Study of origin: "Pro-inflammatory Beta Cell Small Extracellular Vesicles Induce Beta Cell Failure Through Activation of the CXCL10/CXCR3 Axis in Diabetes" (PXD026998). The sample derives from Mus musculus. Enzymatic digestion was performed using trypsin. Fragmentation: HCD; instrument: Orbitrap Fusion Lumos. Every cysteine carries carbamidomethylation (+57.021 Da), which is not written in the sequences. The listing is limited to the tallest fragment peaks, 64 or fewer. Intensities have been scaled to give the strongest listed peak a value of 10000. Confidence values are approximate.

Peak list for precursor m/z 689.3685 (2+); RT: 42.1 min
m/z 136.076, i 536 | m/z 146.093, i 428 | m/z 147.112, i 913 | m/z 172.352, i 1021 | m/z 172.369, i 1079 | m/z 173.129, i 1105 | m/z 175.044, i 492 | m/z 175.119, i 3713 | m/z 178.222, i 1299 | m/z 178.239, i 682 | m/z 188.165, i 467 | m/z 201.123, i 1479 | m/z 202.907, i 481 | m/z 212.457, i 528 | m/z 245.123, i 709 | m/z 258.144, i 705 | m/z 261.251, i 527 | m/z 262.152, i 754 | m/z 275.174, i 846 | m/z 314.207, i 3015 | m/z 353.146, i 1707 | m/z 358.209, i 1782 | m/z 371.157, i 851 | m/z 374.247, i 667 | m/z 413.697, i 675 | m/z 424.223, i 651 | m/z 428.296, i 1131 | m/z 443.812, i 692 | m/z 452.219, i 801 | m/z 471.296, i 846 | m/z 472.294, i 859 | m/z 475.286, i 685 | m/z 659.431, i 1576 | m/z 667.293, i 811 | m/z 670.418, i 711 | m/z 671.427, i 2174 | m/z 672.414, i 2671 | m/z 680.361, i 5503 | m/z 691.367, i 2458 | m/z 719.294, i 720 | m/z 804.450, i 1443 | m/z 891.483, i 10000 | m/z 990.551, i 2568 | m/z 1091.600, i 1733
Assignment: QGTTVSLSETVQK
Probability: 99%
Theoretical neutral mass: 1376.7147 Da; Precursor mass error: +5.6 ppm; Share of listed intensity explained: 47%; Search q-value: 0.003; From protein: Glucagon-like peptide 1 receptor (Glp1r, O35659); Position in protein: 26-38; Taxon: Mus musculus
What each peak is:
ion	m/z
y1	147.112
y2	275.174
y4	475.286
y6	691.367
y7	804.450
y8	891.483
y9	990.551
y10	1091.600
y2-NH3	258.144
b4-NH3	371.157
parent-H2O++	680.361
int TV-CO	173.129
int TV	201.123